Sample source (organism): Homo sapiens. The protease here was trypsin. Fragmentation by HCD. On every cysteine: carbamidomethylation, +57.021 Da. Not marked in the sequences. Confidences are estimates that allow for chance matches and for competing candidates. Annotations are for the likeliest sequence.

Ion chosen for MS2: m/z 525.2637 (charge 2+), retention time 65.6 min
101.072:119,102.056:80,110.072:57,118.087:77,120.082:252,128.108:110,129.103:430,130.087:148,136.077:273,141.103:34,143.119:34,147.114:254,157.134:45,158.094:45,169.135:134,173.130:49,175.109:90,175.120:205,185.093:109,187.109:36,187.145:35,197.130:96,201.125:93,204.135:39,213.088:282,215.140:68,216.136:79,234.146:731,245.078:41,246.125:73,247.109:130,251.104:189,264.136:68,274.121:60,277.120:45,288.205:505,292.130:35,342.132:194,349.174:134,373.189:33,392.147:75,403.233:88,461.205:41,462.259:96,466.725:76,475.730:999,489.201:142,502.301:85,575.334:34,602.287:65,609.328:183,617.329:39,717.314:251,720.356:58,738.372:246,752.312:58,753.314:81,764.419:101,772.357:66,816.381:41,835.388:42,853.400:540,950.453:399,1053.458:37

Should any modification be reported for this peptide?
Affirmative: deamidation on Q4.

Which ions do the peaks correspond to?
m/z 147.11: y1 +K
m/z 234.15: y2 +S
m/z 349.17: y3 +D
m/z 462.26: y4 +L
m/z 609.33: y5 +F
m/z 738.37: y6 +Q[Deamidated]
m/z 853.40: y7 +D
m/z 950.45: y8 +P
m/z 475.73: y8^2
m/z 197.13: b2 +VP
m/z 816.38: b7
m/z 129.10: y1-H2O
m/z 130.09: y1-NH3
m/z 216.14: y2-H2O
m/z 720.36: y6-H2O
m/z 835.39: y7-H2O
m/z 466.73: y8-H2O^2
m/z 169.14: a2
m/z 185.09: int PD-CO
m/z 213.09: int PD
m/z 245.08: int DQ[Deamidated]
m/z 277.12: int Q[Deamidated]F
m/z 342.13: int PDQ[Deamidated]
m/z 392.15: int DQ[Deamidated]F
m/z 489.20: int PDQ[Deamidated]F
m/z 602.29: int PDQ[Deamidated]FL
m/z 717.31: int PDQ[Deamidated]FLD
m/z 120.08: F immonium

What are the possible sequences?
VPDQ[Deamidated]FLDSK (99%)

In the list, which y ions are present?
y1, y2, y3, y4, y5, y6, y7 and y8.

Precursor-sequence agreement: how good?
Calculated m/z 525.2611 implies an error of +4.9 ppm.

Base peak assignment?
Peak at m/z 475.730, assigned y8^2: the last 8 residues (PDQFLDSK), charge 2+.